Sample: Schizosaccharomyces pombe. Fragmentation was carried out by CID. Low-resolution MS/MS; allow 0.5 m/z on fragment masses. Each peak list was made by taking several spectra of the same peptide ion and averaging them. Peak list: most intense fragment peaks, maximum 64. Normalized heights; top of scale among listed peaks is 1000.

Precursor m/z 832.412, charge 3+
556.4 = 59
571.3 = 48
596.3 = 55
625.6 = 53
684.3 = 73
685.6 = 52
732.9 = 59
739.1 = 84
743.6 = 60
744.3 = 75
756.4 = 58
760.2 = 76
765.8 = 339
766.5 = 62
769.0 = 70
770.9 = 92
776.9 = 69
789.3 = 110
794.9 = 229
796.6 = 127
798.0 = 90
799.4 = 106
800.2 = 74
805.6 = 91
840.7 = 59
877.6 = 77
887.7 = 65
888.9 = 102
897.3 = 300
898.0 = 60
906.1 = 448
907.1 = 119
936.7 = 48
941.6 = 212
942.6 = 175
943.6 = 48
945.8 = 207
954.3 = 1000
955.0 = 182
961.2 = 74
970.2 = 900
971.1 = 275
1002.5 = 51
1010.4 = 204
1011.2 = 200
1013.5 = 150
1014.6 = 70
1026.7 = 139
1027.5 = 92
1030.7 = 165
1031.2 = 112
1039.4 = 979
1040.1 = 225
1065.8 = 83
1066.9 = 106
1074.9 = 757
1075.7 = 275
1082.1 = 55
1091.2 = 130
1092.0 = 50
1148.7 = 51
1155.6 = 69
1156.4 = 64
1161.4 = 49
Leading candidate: ISM(+15.99)AGLNNSNVEHVAQAFNHAVR - 99%
Modifications: oxidation on M3 | Bonds covered: 10 of 22 | Protein match: Aspartate aminotransferase, cytoplasmic (aat2, O42652) | Taxon: Schizosaccharomyces pombe
Annotated peaks: {"b6-H2O": 571.3, "y5": 596.3, "y21+++": 765.8, "y22+++": 794.9, "y14++": 796.6, "b8-H2O": 799.4, "y16++": 897.3, "b18-H2O++": 941.6, "y17++": 954.3, "y18++": 1010.4, "y9": 1013.5, "y9 isotope": 1014.6, "y19++": 1039.4, "y20++": 1074.9}